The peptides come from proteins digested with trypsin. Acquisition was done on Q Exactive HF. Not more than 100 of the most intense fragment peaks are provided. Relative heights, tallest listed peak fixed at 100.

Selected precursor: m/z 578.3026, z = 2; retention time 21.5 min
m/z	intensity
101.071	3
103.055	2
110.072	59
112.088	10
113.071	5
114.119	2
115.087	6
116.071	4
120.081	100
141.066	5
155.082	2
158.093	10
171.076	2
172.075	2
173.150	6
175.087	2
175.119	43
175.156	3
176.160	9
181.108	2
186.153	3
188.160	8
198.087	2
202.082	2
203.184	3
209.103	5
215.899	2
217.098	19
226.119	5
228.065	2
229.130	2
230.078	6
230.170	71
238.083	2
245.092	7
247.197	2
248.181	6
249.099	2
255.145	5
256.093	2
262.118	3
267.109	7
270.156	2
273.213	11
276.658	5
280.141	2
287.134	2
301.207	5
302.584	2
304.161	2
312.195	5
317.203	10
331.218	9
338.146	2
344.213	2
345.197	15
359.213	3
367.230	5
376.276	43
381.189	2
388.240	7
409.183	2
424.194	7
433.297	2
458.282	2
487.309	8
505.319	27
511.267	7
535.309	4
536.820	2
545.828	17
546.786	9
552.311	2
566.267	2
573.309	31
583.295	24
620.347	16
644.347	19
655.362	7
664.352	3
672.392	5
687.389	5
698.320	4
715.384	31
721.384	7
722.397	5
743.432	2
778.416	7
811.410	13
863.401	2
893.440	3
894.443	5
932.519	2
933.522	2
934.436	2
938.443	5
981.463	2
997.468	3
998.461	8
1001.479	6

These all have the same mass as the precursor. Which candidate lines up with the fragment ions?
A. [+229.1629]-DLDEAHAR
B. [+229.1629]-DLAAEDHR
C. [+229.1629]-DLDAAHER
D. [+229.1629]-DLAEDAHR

C = [+229.1629]-DLDAAHER.

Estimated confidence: confident, 99%
Fragment matches: imm. H = 110.072; imm. R-NH3 = 112.088; y(1)-NH3 = 158.093; y(1) = 175.119; tag ion = 230.170; int. AAH = 280.141; y(2)-NH3 = 287.134; y(2) = 304.161; a(1) = 317.203; int. AHE = 338.146; b(1) = 345.197; int. AAHE = 409.183; y(3)-NH3 = 424.194; b(2) = 458.282; y(5)-NH3 = 566.267; b(3) = 573.309; y(5) = 583.295; b(4) = 644.347; a(5) = 687.389; y(6) = 698.320; b(5) = 715.384; y(7) = 811.410